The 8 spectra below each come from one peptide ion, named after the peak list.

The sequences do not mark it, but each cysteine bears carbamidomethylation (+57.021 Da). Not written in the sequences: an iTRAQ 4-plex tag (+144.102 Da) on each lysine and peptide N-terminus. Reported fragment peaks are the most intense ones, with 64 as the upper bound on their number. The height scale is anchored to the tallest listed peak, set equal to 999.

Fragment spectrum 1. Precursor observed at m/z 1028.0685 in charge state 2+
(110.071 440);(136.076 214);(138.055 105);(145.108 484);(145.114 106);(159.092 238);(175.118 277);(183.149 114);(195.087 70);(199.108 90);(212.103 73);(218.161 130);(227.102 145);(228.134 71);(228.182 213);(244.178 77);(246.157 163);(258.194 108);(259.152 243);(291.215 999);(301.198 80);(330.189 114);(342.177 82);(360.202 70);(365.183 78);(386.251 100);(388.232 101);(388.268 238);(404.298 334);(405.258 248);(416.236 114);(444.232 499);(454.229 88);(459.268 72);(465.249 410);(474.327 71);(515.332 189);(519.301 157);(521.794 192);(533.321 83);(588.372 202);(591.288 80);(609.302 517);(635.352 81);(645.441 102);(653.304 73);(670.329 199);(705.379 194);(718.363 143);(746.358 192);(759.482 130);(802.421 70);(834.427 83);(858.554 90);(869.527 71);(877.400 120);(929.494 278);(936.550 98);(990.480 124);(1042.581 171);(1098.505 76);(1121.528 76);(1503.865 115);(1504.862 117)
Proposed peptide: NANPEWNQVVNLQIK [confident]
Mods: only the fixed ones; Error: +3.5 ppm; Bonds covered: 10 of 14; From protein: Myoferlin (Myof, Q69ZN7); Neutral mass: 2054.122 Da
Peak assignments:
(110.071 440) "?";(136.076 214) "?";(138.055 105) "?";(145.108 484) "cleaved tag";(145.114 106) "?";(159.092 238) "imm W";(175.118 277) "?";(183.149 114) "?";(195.087 70) "?";(199.108 90) "?";(212.103 73) "?";(218.161 130) "?";(227.102 145) "?";(228.134 71) "?";(228.182 213) "?";(244.178 77) "?";(246.157 163) "?";(258.194 108) "?";(259.152 243) "b1";(291.215 999) "y1";(301.198 80) "?";(330.189 114) "b2";(342.177 82) "internal NQV";(360.202 70) "?";(365.183 78) "?";(386.251 100) "?";(388.232 101) "?";(388.268 238) "?";(404.298 334) "y2";(405.258 248) "?";(416.236 114) "a3";(444.232 499) "b3";(454.229 88) "?";(459.268 72) "?";(465.249 410) "?";(474.327 71) "?";(515.332 189) "y3-NH3";(519.301 157) "?";(521.794 192) "?";(533.321 83) "?";(588.372 202) "?";(591.288 80) "?";(609.302 517) "?";(635.352 81) "?";(645.441 102) "y4";(653.304 73) "b5-NH3";(670.329 199) "b5";(705.379 194) "?";(718.363 143) "?";(746.358 192) "?";(759.482 130) "y5";(802.421 70) "?";(834.427 83) "?";(858.554 90) "y6";(869.527 71) "?";(877.400 120) "?";(929.494 278) "?";(936.550 98) "?";(990.480 124) "?";(1042.581 171) "?";(1098.505 76) "b8";(1121.528 76) "?";(1503.865 115) "?";(1504.862 117) "?"

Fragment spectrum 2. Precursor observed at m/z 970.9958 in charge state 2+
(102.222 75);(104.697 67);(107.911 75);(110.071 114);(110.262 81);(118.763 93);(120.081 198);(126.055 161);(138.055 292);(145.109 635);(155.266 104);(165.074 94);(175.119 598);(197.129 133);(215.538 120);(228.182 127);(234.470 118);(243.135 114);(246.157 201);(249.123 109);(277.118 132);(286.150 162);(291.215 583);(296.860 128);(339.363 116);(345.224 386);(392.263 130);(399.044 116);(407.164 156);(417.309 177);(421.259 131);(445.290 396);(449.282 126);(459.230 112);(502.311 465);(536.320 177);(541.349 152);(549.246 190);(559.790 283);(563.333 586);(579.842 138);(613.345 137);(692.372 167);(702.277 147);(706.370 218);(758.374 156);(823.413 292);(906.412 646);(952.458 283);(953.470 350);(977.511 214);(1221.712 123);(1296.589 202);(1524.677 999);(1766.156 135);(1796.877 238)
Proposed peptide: KPMSQEEMEFIQR [confident]
Mods: only the fixed ones; Error: +1.6 ppm; Bonds covered: 7 of 12; Neutral mass: 1939.977 Da
Peak assignments:
(102.222 75) "?";(104.697 67) "?";(107.911 75) "?";(110.071 114) "?";(110.262 81) "?";(118.763 93) "?";(120.081 198) "imm F";(126.055 161) "?";(138.055 292) "?";(145.109 635) "cleaved tag";(155.266 104) "?";(165.074 94) "?";(175.119 598) "y1";(197.129 133) "?";(215.538 120) "?";(228.182 127) "?";(234.470 118) "?";(243.135 114) "?";(246.157 201) "?";(249.123 109) "?";(277.118 132) "?";(286.150 162) "y2-NH3";(291.215 583) "?";(296.860 128) "?";(339.363 116) "?";(345.224 386) "?";(392.263 130) "?";(399.044 116) "?";(407.164 156) "?";(417.309 177) "b1";(421.259 131) "?";(445.290 396) "?";(449.282 126) "?";(459.230 112) "?";(502.311 465) "?";(536.320 177) "?";(541.349 152) "?";(549.246 190) "?";(559.790 283) "b7 2+";(563.333 586) "y4";(579.842 138) "?";(613.345 137) "?";(692.372 167) "y5";(702.277 147) "internal PMSQEE";(706.370 218) "?";(758.374 156) "?";(823.413 292) "y6";(906.412 646) "?";(952.458 283) "y7";(953.470 350) "?";(977.511 214) "?";(1221.712 123) "?";(1296.589 202) "y10";(1524.677 999) "y12";(1766.156 135) "?";(1796.877 238) "?"

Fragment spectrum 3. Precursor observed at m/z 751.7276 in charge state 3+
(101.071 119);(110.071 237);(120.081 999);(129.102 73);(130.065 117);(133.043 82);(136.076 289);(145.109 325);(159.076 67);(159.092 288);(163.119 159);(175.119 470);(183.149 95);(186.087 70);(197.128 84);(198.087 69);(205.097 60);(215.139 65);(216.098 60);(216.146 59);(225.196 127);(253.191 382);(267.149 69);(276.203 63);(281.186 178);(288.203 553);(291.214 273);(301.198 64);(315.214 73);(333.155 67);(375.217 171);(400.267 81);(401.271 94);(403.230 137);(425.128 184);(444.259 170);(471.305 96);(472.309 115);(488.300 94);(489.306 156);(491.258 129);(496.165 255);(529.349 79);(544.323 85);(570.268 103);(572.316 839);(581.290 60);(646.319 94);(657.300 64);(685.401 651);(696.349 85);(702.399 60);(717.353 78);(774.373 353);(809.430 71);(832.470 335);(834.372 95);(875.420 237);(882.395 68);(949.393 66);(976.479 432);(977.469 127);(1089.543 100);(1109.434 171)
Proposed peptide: VAEQLFFGQITTGAQDDLR [confident]
Mods: only the fixed ones; Error: +2.3 ppm; Bonds covered: 14 of 18; From protein: Mitochondrial inner membrane m-AAA protease component AFG3L1 (Afg3l1, Q920A7); Neutral mass: 2252.161 Da
Peak assignments:
(101.071 119) "imm Q";(110.071 237) "?";(120.081 999) "imm F";(129.102 73) "?";(130.065 117) "?";(133.043 82) "?";(136.076 289) "?";(145.109 325) "cleaved tag";(159.076 67) "internal TG";(159.092 288) "?";(163.119 159) "?";(175.119 470) "y1";(183.149 95) "?";(186.087 70) "internal GQ";(197.128 84) "internal IT-H2O";(198.087 69) "?";(205.097 60) "internal FG";(215.139 65) "internal IT";(216.098 60) "?";(216.146 59) "?";(225.196 127) "?";(253.191 382) "?";(267.149 69) "?";(276.203 63) "?";(281.186 178) "?";(288.203 553) "y2";(291.214 273) "?";(301.198 64) "?";(315.214 73) "b2";(333.155 67) "internal FGQ";(375.217 171) "?";(400.267 81) "?";(401.271 94) "?";(403.230 137) "y3";(425.128 184) "?";(444.259 170) "b3";(471.305 96) "?";(472.309 115) "?";(488.300 94) "?";(489.306 156) "?";(491.258 129) "?";(496.165 255) "?";(529.349 79) "?";(544.323 85) "a4";(570.268 103) "?";(572.316 839) "b4";(581.290 60) "?";(646.319 94) "y5";(657.300 64) "?";(685.401 651) "b5";(696.349 85) "?";(702.399 60) "?";(717.353 78) "y6";(774.373 353) "y7";(809.430 71) "?";(832.470 335) "b6";(834.372 95) "?";(875.420 237) "y8";(882.395 68) "?";(949.393 66) "?";(976.479 432) "y9";(977.469 127) "?";(1089.543 100) "y10";(1109.434 171) "?"

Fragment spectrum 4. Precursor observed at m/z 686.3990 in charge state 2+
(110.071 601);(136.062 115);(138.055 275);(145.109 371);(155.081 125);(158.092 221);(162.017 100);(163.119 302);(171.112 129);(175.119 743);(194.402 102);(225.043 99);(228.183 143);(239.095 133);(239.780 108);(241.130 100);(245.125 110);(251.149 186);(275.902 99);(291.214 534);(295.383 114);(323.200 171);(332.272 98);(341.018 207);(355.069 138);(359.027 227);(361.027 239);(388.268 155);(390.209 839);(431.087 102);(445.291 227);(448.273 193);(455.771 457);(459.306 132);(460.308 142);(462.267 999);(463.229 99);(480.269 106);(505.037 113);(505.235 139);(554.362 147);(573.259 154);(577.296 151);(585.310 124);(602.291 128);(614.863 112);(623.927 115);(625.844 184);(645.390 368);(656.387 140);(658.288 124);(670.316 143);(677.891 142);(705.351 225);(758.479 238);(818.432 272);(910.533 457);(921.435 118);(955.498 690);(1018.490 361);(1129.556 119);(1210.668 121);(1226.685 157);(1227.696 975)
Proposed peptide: KHLQDLSSR [confident]
Mods: only the fixed ones; Error: -2.9 ppm; Bonds covered: 6 of 8; From protein: Alpha-2-macroglobulin receptor-associated protein (Lrpap1, P55302); Neutral mass: 1370.783 Da
Peak assignments:
(110.071 601) "imm H";(136.062 115) "?";(138.055 275) "?";(145.109 371) "cleaved tag";(155.081 125) "?";(158.092 221) "y1-NH3";(162.017 100) "?";(163.119 302) "?";(171.112 129) "?";(175.119 743) "y1";(194.402 102) "?";(225.043 99) "?";(228.183 143) "?";(239.095 133) "?";(239.780 108) "?";(241.130 100) "?";(245.125 110) "y2-NH3";(251.149 186) "?";(275.902 99) "?";(291.214 534) "?";(295.383 114) "?";(323.200 171) "?";(332.272 98) "?";(341.018 207) "?";(355.069 138) "?";(359.027 227) "?";(361.027 239) "?";(388.268 155) "?";(390.209 839) "?";(431.087 102) "?";(445.291 227) "?";(448.273 193) "?";(455.771 457) "b5 2+";(459.306 132) "?";(460.308 142) "?";(462.267 999) "y4";(463.229 99) "?";(480.269 106) "?";(505.037 113) "?";(505.235 139) "?";(554.362 147) "b2";(573.259 154) "?";(577.296 151) "y5";(585.310 124) "?";(602.291 128) "?";(614.863 112) "?";(623.927 115) "?";(625.844 184) "?";(645.390 368) "?";(656.387 140) "?";(658.288 124) "?";(670.316 143) "?";(677.891 142) "p-NH3 2+";(705.351 225) "y6";(758.479 238) "?";(818.432 272) "y7";(910.533 457) "b5";(921.435 118) "?";(955.498 690) "y8";(1018.490 361) "?";(1129.556 119) "?";(1210.668 121) "?";(1226.685 157) "?";(1227.696 975) "?"

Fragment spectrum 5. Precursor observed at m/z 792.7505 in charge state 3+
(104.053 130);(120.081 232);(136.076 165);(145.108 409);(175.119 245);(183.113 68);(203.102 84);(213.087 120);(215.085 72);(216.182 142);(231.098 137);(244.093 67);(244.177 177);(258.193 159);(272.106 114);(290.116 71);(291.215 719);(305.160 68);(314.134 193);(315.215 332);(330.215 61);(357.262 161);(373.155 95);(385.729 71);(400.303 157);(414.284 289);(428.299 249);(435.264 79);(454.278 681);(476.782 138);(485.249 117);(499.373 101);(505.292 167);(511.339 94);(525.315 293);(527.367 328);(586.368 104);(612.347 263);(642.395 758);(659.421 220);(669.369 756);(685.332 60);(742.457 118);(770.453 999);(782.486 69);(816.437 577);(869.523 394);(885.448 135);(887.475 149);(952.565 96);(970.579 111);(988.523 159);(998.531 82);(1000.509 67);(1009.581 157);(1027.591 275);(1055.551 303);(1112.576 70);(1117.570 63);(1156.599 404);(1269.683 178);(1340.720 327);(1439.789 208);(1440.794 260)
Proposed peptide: IVGLDQVTGMTETAFGSAYK [confident]
Mods: only the fixed ones; Error: +0.4 ppm; Bonds covered: 17 of 19; From protein: Myosin-10 (Myh10, Q61879); Neutral mass: 2375.230 Da
Peak assignments:
(104.053 130) "imm M";(120.081 232) "imm F";(136.076 165) "imm Y";(145.108 409) "cleaved tag";(175.119 245) "?";(183.113 68) "?";(203.102 84) "internal TE-CO";(213.087 120) "internal TE-H2O";(215.085 72) "?";(216.182 142) "?";(231.098 137) "internal TE";(244.093 67) "internal DQ";(244.177 177) "?";(258.193 159) "b1";(272.106 114) "internal TGM-H2O";(290.116 71) "internal TGM";(291.215 719) "y1";(305.160 68) "?";(314.134 193) "?";(315.215 332) "?";(330.215 61) "?";(357.262 161) "b2";(373.155 95) "?";(385.729 71) "?";(400.303 157) "?";(414.284 289) "b3";(428.299 249) "?";(435.264 79) "?";(454.278 681) "y2";(476.782 138) "?";(485.249 117) "?";(499.373 101) "a4";(505.292 167) "?";(511.339 94) "?";(525.315 293) "y3";(527.367 328) "b4";(586.368 104) "?";(612.347 263) "y4";(642.395 758) "b5";(659.421 220) "?";(669.369 756) "y5";(685.332 60) "?";(742.457 118) "a6";(770.453 999) "b6";(782.486 69) "?";(816.437 577) "y6";(869.523 394) "b7";(885.448 135) "?";(887.475 149) "y7";(952.565 96) "b8-H2O";(970.579 111) "?";(988.523 159) "y8";(998.531 82) "?";(1000.509 67) "?";(1009.581 157) "b9-H2O";(1027.591 275) "b9";(1055.551 303) "?";(1112.576 70) "?";(1117.570 63) "y9";(1156.599 404) "?";(1269.683 178) "?";(1340.720 327) "?";(1439.789 208) "?";(1440.794 260) "?"

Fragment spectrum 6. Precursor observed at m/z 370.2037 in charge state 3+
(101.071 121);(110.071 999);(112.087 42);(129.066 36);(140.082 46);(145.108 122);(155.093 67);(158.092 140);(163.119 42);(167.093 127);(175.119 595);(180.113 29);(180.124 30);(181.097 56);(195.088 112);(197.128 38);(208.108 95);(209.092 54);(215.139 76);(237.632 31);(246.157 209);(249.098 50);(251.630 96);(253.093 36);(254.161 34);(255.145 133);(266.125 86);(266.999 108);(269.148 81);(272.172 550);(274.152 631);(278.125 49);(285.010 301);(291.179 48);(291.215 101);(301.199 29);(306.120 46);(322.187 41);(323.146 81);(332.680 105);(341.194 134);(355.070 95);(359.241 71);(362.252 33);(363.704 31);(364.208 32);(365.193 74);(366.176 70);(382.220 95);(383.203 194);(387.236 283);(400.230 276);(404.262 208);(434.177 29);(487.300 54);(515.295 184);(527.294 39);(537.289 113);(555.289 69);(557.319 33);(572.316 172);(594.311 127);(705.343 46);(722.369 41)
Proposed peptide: EIQGHQPR [confident]
Mods: only the fixed ones; Error: -1.3 ppm; Bonds covered: 7 of 7; From protein: Spectrin beta chain, non-erythrocytic 1 (Sptbn1, Q62261); Neutral mass: 1107.589 Da
Peak assignments:
(101.071 121) "imm Q";(110.071 999) "imm H";(112.087 42) "imm R-NH3";(129.066 36) "?";(140.082 46) "?";(145.108 122) "cleaved tag";(155.093 67) "?";(158.092 140) "y1-NH3";(163.119 42) "?";(167.093 127) "internal GH-CO";(175.119 595) "y1";(180.113 29) "?";(180.124 30) "?";(181.097 56) "?";(195.088 112) "internal GH";(197.128 38) "?";(208.108 95) "?";(209.092 54) "?";(215.139 76) "?";(237.632 31) "?";(246.157 209) "a1";(249.098 50) "?";(251.630 96) "?";(253.093 36) "?";(254.161 34) "y2-H2O";(255.145 133) "y2-NH3";(266.125 86) "internal HQ";(266.999 108) "?";(269.148 81) "y4 2+";(272.172 550) "y2";(274.152 631) "b1";(278.125 49) "?";(285.010 301) "?";(291.179 48) "?";(291.215 101) "?";(301.199 29) "?";(306.120 46) "?";(322.187 41) "?";(323.146 81) "internal QGH";(332.680 105) "?";(341.194 134) "?";(355.070 95) "?";(359.241 71) "a2";(362.252 33) "?";(363.704 31) "?";(364.208 32) "?";(365.193 74) "?";(366.176 70) "?";(382.220 95) "y3-H2O";(383.203 194) "y3-NH3";(387.236 283) "b2";(400.230 276) "y3";(404.262 208) "?";(434.177 29) "?";(487.300 54) "a3";(515.295 184) "b3";(527.294 39) "?";(537.289 113) "y4";(555.289 69) "b4-NH3";(557.319 33) "?";(572.316 172) "b4";(594.311 127) "y5";(705.343 46) "y6-NH3";(722.369 41) "y6"

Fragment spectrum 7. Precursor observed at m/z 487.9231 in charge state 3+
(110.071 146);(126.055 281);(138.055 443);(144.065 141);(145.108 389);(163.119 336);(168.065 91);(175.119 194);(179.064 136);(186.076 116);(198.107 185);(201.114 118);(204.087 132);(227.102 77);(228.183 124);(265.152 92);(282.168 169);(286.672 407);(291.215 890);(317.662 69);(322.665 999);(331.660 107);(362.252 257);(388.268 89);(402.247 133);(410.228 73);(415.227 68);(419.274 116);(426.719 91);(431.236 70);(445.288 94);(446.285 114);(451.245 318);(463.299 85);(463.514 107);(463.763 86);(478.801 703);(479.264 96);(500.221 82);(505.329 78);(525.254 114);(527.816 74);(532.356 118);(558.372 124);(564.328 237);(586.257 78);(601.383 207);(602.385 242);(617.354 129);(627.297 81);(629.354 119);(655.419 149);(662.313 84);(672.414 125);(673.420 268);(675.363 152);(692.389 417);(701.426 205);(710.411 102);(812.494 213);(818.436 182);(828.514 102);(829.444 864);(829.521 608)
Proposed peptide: NRNDPEETAK [confident]
Mods: only the fixed ones; Error: +0.8 ppm; Bonds covered: 5 of 9; From protein: Major vault protein (Mvp, Q9EQK5); Neutral mass: 1460.747 Da
Peak assignments:
(110.071 146) "?";(126.055 281) "?";(138.055 443) "?";(144.065 141) "?";(145.108 389) "cleaved tag";(163.119 336) "?";(168.065 91) "?";(175.119 194) "?";(179.064 136) "?";(186.076 116) "?";(198.107 185) "?";(201.114 118) "?";(204.087 132) "?";(227.102 77) "?";(228.183 124) "?";(265.152 92) "b3 2+";(282.168 169) "?";(286.672 407) "?";(291.215 890) "y1";(317.662 69) "?";(322.665 999) "b4 2+";(331.660 107) "?";(362.252 257) "y2";(388.268 89) "?";(402.247 133) "?";(410.228 73) "?";(415.227 68) "?";(419.274 116) "?";(426.719 91) "?";(431.236 70) "?";(445.288 94) "y3-H2O";(446.285 114) "?";(451.245 318) "?";(463.299 85) "y3";(463.514 107) "?";(463.763 86) "?";(478.801 703) "?";(479.264 96) "?";(500.221 82) "?";(505.329 78) "?";(525.254 114) "?";(527.816 74) "?";(532.356 118) "?";(558.372 124) "?";(564.328 237) "?";(586.257 78) "?";(601.383 207) "?";(602.385 242) "?";(617.354 129) "?";(627.297 81) "b4-NH3";(629.354 119) "?";(655.419 149) "?";(662.313 84) "?";(672.414 125) "?";(673.420 268) "?";(675.363 152) "?";(692.389 417) "?";(701.426 205) "?";(710.411 102) "?";(812.494 213) "?";(818.436 182) "y6";(828.514 102) "?";(829.444 864) "?";(829.521 608) "?"

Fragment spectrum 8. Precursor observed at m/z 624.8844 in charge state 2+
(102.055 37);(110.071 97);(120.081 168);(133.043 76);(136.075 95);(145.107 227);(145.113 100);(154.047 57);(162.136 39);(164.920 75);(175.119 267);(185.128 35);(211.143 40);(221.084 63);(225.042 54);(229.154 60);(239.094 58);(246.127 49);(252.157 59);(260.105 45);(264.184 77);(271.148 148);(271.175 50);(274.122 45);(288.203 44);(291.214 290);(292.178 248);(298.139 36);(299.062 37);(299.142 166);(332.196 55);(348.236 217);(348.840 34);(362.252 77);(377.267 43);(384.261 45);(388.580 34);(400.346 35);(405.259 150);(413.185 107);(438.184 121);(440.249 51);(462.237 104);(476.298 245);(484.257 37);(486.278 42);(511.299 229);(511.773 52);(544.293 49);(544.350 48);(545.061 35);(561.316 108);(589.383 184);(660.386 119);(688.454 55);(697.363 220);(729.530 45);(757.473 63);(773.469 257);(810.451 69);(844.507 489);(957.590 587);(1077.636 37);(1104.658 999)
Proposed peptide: FLALVCILR [confident]
Mods: only the fixed ones; Error: -0.3 ppm; Bonds covered: 7 of 8; From protein: Ras-related GTP-binding protein C (Rragc, Q99K70); Neutral mass: 1247.754 Da
Peak assignments:
(102.055 37) "?";(110.071 97) "?";(120.081 168) "imm F";(133.043 76) "imm C(cam)";(136.075 95) "?";(145.107 227) "?";(145.113 100) "?";(154.047 57) "?";(162.136 39) "?";(164.920 75) "?";(175.119 267) "y1";(185.128 35) "internal LA";(211.143 40) "?";(221.084 63) "?";(225.042 54) "?";(229.154 60) "?";(239.094 58) "?";(246.127 49) "internal CI-CO";(252.157 59) "?";(260.105 45) "internal VC";(264.184 77) "a1";(271.148 148) "?";(271.175 50) "y2-NH3";(274.122 45) "internal CI";(288.203 44) "y2";(291.214 290) "?";(292.178 248) "b1";(298.139 36) "?";(299.062 37) "?";(299.142 166) "?";(332.196 55) "?";(348.236 217) "?";(348.840 34) "?";(362.252 77) "?";(377.267 43) "a2";(384.261 45) "y3-NH3";(388.580 34) "?";(400.346 35) "?";(405.259 150) "b2";(413.185 107) "?";(438.184 121) "?";(440.249 51) "?";(462.237 104) "?";(476.298 245) "b3";(484.257 37) "?";(486.278 42) "internal LVCI";(511.299 229) "?";(511.773 52) "?";(544.293 49) "y4-NH3";(544.350 48) "?";(545.061 35) "?";(561.316 108) "y4";(589.383 184) "b4";(660.386 119) "y5";(688.454 55) "b5";(697.363 220) "?";(729.530 45) "?";(757.473 63) "?";(773.469 257) "y6";(810.451 69) "?";(844.507 489) "y7";(957.590 587) "y8";(1077.636 37) "?";(1104.658 999) "?"

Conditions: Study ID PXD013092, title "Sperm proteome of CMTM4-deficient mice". Material from Mus musculus was analysed. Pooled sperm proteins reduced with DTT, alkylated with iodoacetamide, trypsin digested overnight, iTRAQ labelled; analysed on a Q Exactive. The protein sample was treated with trypsin for digestion. The measurements were made on Q Exactive.